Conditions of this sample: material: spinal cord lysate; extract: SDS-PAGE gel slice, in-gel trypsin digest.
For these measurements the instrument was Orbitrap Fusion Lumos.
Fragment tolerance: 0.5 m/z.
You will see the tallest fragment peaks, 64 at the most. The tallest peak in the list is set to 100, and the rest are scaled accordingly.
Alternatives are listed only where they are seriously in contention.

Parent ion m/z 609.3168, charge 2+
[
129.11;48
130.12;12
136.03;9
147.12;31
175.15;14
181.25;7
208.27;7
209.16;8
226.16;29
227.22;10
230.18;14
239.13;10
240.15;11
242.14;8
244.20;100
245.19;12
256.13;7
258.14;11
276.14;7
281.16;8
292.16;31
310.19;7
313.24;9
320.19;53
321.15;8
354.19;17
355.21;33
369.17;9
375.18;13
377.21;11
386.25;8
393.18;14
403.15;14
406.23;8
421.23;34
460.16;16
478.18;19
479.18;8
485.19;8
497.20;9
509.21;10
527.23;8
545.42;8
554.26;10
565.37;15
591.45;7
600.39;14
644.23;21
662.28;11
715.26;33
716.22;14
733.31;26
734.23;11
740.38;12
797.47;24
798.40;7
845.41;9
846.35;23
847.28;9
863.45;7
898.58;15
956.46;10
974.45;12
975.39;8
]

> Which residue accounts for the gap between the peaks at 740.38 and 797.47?
Gap: 57.09 | Match: glycine (G) | Residue mass: 57.02

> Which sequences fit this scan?
[Ammonia-loss]-QAHTGPSALQPK
Assignment confidence: 99%

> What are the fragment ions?
y1-H2O+ 129.11
y1+ 147.12
y2-H2O+ 226.16
y2+ 244.20
a3+ 292.16
b3+ 320.19
y3-H2O+ 354.19
y3-NH3+ 355.21
a4+ 393.18
b4-H2O+ 403.15
b4+ 421.23
b5-H2O+ 460.16
b5+ 478.18
b5+ 13C 479.18
y4+ 485.19
precursor-H2O++ 600.39
b7-H2O+ 644.23
b7+ 662.28
b8-H2O+ 715.26
b8-H2O+ 13C 716.22
b8+ 733.31
b8+ 13C 734.23
y7+ 740.38
y8+ 797.47
y8+ 13C 798.40
b9+ 846.35
b9+ 13C 847.28
y9+ 898.58
b10-H2O+ 956.46
b10+ 974.45
b10+ 13C 975.39